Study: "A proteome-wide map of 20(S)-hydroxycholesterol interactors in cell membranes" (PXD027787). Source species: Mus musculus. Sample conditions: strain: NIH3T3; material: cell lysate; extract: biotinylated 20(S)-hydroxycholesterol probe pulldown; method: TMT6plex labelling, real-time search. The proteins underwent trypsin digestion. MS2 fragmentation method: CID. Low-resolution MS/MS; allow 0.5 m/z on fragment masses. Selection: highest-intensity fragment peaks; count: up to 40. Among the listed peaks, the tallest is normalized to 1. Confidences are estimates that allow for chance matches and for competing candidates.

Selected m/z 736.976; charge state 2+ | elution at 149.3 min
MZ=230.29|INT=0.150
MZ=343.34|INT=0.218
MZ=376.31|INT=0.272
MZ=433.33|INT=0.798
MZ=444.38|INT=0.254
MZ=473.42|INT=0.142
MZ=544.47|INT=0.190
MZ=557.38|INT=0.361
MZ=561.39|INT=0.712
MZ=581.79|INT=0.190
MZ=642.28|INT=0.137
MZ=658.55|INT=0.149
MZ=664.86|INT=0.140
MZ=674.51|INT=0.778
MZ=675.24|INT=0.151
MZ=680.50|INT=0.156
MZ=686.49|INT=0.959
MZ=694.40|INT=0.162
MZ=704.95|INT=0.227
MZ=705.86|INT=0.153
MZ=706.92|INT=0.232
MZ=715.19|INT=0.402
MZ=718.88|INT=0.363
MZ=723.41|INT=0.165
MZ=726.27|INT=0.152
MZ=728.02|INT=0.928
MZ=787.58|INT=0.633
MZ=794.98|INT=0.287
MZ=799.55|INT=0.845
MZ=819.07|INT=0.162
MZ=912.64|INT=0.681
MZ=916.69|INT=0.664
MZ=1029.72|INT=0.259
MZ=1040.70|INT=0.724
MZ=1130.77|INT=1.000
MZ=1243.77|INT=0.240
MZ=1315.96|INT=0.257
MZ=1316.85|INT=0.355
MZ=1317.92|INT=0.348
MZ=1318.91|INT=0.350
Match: [TMT6plex]-LTLELIQGK[TMT6plex] 0.99
Bonds covered: 8 of 8
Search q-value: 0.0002
Protein: DNA segment, Chr 17, human D6S56E 5 (D17H6S56E-5, A0ABJ3HKP8)
Protein's organism: Mus musculus
Neutral mass: 1471.937 Da
Peak assignments:
- b1+, 343.34
- y1+, 376.31
- y2+, 433.33
- b2+, 444.38
- y3-NH3+, 544.47
- b3+, 557.38
- y3+, 561.39
- y4+, 674.51
- b4+, 686.49
- precursor-H2O++, 728.02
- y5+, 787.58
- b5+, 799.55
- b6+, 912.64
- y6+, 916.69
- y7+, 1029.72
- b7+, 1040.70
- y8+, 1130.77